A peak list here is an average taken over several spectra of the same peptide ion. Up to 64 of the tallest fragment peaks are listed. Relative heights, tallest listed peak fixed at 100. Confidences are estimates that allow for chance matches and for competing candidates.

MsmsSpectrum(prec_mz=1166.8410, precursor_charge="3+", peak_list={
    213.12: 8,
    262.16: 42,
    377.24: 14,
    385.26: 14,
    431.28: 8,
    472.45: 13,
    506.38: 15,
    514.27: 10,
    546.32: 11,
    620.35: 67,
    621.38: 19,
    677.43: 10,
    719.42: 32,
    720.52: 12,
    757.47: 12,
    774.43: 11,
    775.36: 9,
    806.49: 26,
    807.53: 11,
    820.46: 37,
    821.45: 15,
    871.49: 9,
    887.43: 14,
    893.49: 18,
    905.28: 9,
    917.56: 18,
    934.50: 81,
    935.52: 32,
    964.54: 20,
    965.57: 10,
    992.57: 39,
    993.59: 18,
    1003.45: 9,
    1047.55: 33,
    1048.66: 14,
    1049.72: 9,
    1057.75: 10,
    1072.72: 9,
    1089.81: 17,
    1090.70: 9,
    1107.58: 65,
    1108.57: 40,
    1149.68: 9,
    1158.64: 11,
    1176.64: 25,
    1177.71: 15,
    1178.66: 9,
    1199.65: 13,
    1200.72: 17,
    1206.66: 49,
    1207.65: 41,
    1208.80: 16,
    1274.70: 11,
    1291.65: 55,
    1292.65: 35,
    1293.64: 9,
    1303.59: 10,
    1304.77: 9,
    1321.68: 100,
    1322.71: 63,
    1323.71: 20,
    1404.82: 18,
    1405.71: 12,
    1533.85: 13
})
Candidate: RLDEYESVDVDPDAM(+15.99)DNNIDEINTVNEDSR - 0.99
Modified residues: oxidation on M15
Molecular formula: C141H220N40O62S
Backbone bonds with an ion: 21 of 29
Fragment assignments: 262.16 is y_2, 377.24 is y_3, 385.26 is b_3, 506.38 is y_4, 514.27 is b_4, 620.35 is y_5, 621.38 is y_5 M+1, 677.43 is b_5, 719.42 is y_6, 720.52 is y_6 M+1, 806.49 is b_6, 807.53 is b_6 M+1, 820.46 is y_7, 821.45 is y_7 M+1, 893.49 is b_7, 917.56 is y_8-NH3, 934.50 is y_8, 935.52 is y_8 M+1, 964.54 is a_8, 992.57 is b_8, 993.59 is b_8 M+1, 1047.55 is y_9, 1048.66 is y_9 M+1, 1089.81 is y_19++, 1107.58 is b_9, 1108.57 is b_9 M+1, 1158.64 is y_10-H2O, 1176.64 is y_10, 1177.71 is y_10 M+1, 1206.66 is b_10, 1207.65 is b_10 M+1, 1291.65 is y_11, 1292.65 is y_11 M+1, 1303.59 is y_23++ or b_11-H2O, 1321.68 is b_11, 1322.71 is b_11 M+1, 1404.82 is y_12, 1405.71 is y_12 M+1, 1533.85 is b_13

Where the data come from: Species sampled: Zea mays. The experiment used HCD for fragmentation. Low-resolution MS/MS; allow 0.5 m/z on fragment masses.